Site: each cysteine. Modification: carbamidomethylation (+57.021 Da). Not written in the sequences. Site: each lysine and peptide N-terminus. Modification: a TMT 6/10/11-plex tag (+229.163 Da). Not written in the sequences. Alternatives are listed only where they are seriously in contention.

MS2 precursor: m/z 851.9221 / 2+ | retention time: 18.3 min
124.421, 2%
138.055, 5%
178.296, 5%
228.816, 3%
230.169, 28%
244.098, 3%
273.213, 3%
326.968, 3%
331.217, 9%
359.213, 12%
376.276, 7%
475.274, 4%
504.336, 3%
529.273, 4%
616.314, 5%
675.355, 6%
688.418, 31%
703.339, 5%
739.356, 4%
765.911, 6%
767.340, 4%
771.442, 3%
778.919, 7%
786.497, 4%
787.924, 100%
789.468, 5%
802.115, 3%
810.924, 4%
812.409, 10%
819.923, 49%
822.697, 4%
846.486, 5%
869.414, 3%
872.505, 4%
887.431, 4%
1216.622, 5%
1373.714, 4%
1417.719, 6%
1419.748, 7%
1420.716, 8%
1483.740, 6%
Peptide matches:
1. EM[Oxidation]SSSM[Oxidation]TPSQK: 0.99
Molecular formula: C63[13C]8H121N15[15N]2O26S2
Precursor error: -1.3 ppm
Cleavages seen: 6 of 10
Protein: Semaphorin-3A (Sema3a, O08665)
Residues: 691-701
Observed mass: 1701.830 Da
Ions assigned: {"819.923": "parent-64^2", "688.418": "y4", "230.169": "whole tag", "359.213": "b1", "331.217": "a1", "376.276": "y1", "616.314": "b4-64", "789.468": "y5", "872.505": "y6-64", "767.340": "b5", "504.336": "y2"}

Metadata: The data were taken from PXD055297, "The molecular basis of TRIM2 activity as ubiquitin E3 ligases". Species listed for the study: Homo sapiens and Mus musculus. Conditions of this sample: method: TMT isobaric labelling, high pH reversed-phase fractionation, nanoLC-MS/MS DDA; fraction: fraction 10. Digestion was done with trypsin. The data were collected using HCD fragmentation.